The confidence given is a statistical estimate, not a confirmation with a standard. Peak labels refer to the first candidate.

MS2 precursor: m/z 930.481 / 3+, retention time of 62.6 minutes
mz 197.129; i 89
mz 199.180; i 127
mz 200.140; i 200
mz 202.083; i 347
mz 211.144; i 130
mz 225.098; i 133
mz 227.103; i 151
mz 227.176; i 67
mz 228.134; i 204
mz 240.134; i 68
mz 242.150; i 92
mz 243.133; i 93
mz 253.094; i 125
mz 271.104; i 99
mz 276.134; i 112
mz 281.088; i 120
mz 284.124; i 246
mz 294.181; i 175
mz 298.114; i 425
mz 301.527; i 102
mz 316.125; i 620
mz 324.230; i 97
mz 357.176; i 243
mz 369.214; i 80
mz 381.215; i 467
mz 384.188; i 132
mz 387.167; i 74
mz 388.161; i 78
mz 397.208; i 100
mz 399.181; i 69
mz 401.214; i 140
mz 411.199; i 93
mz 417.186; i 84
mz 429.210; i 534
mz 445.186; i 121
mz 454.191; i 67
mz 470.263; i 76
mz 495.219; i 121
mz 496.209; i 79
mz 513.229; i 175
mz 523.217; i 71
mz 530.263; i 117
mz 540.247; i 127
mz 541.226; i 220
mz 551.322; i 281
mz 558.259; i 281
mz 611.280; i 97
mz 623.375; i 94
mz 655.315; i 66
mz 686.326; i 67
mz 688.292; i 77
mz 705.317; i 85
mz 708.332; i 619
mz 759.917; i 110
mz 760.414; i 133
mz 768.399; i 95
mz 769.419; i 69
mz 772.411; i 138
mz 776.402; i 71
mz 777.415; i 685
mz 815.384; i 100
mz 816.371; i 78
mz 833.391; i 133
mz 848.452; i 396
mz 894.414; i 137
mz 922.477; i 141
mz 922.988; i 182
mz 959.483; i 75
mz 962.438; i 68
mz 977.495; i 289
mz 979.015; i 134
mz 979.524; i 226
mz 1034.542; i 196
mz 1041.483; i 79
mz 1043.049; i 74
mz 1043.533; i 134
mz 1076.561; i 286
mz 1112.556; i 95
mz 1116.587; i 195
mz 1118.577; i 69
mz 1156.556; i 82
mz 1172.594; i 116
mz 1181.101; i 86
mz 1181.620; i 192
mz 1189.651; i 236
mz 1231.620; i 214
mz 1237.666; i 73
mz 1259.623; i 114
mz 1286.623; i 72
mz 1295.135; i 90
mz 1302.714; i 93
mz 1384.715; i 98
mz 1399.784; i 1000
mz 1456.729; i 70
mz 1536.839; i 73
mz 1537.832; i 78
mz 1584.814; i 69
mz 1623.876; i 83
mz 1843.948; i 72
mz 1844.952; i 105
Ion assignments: 294.181: y2, 381.215: y3, 551.322: y5, 777.415: y7, 848.452: y8, 977.495: y9, 1076.561: y10, 1189.651: y11, 1302.714: y12, 1399.784: y13, 1536.839: y14, 1623.876: y15, 1843.948: y17, 922.477: y17 2+, 979.015: y18 2+, 1043.049: y19 2+, 1116.587: y20 2+, 1181.101: y21 2+, 1237.666: y22 2+, 202.083: b2, 316.125: b3, 429.210: b4, 558.259: b5, 705.317: b6, 833.391: b7, 959.483: y9-H2O, 530.263: y10-NH3 2+, 759.917: y14-H2O 2+, 760.414: y14-NH3 2+, 1034.542: y19-NH3 2+, 1172.594: y21-NH3 2+, 298.114: b3-H2O, 411.199: b4-H2O, 540.247: b5-H2O, 541.226: b5-NH3, 688.292: b6-NH3, 815.384: b7-H2O, 401.214: a4, 199.180: int(IL-CO), 200.140: int(NL-CO), 211.144: int(PI), 225.098: int(SH), 227.103: int(PE), 227.176: int(IL), 228.134: int(NL), 242.150: int(QL), 243.133: int(LE), 276.134: int(FQ), 284.124: int(PEG), 324.230: int(PIL), 357.176: int(NLE), 388.161: int(YSH), 397.208: int(VEAP), 445.186: int(GYSH), 623.375: int(PILVEA), 979.524: y18 2+ iso1, 1537.832: y14 iso1, 1844.952: y17 iso1
Match: [Carbamidomethyl]-GSNLEFQLGYSHPILVEAPEGISFK (65%)
Precursor neutral mass: 2788.421 Da

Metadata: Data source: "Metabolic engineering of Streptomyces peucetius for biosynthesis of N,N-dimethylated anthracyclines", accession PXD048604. The sample was taken from Streptomyces peucetius subsp. caesius. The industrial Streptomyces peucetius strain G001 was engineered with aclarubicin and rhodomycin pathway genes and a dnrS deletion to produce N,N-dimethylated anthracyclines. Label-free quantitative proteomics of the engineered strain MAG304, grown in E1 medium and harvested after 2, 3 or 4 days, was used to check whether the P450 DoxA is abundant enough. Proteolytic enzyme: trypsin. Spectra from Q Exactive HF, fragmentation method HCD.